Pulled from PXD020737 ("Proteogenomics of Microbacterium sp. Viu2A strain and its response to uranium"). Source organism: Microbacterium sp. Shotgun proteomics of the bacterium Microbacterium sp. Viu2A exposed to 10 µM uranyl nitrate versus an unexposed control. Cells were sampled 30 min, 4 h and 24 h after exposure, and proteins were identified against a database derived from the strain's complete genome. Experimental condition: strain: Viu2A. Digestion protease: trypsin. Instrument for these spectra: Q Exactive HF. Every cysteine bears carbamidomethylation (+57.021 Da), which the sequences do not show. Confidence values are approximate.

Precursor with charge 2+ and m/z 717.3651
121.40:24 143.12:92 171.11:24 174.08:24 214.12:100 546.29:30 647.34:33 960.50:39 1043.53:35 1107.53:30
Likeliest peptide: GGVIM[Oxidation]DVVTAEQAK
Posterior probability: 0.90
Elemental formula: C60H104N16O22S; Calculated monoisotopic mass: 1432.7232 Da; Mass error: -5.3 ppm; Share of listed intensity explained: 62%; Bond coverage: 5 of 13; Protein: Pyridoxal 5'-phosphate synthase subunit PdxS (pdxS, A0AAD3X558); Protein positions: 22-35; Neutral mass: 1432.716 Da
Ion assignments: 214.12 b3, 960.50 y9, 1043.53 y10-CH4SO, 647.34 y6, 546.29 y5, 1107.53 y10